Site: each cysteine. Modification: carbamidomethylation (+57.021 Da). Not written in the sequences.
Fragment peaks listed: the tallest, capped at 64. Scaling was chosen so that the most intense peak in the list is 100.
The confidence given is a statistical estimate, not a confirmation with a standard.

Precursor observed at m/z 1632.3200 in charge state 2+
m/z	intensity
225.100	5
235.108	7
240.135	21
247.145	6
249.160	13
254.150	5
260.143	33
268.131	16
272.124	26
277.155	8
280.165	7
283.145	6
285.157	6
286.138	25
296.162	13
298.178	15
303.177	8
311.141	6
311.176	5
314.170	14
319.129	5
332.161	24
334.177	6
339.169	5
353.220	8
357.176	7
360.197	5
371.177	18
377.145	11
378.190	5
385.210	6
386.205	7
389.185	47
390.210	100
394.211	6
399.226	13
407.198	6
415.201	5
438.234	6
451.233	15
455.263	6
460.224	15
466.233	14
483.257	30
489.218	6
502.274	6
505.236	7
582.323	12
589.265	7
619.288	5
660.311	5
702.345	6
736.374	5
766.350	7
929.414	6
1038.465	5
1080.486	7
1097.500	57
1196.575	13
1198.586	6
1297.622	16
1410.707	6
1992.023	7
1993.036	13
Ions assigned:
303.18,y2+
390.21,y3+
505.24,y4+
619.29,y5+
766.35,y6+
929.41,y7+
1097.50,y9+
1196.58,y10+
1297.62,y11+
1410.71,y12+
260.14,b2+
389.19,b3+
1080.49,y9-NH3+
371.18,b3-H2O+
235.11,AY internal
249.16,YL-CO internal
272.12,AEA internal
277.16,YL internal
280.17,TVP-H2O internal
283.15,YF-CO internal
298.18,TVP internal
311.14,YF internal
332.16,PAY internal
334.18,YLG internal
377.15,FND internal
Best match: MKETAEAYLGQPVKHAVITVPAYFNDSQR, 0.90
Mods: none; Monoisotopic mass: 3262.6445 Da; Precursor mass error: -5.8 ppm; Measured neutral mass: 3262.625 Da

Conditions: The material is from Homo sapiens. Sample conditions: material: urinary exosomes. Digestion of the proteins employed trypsin. Fragmentation by HCD.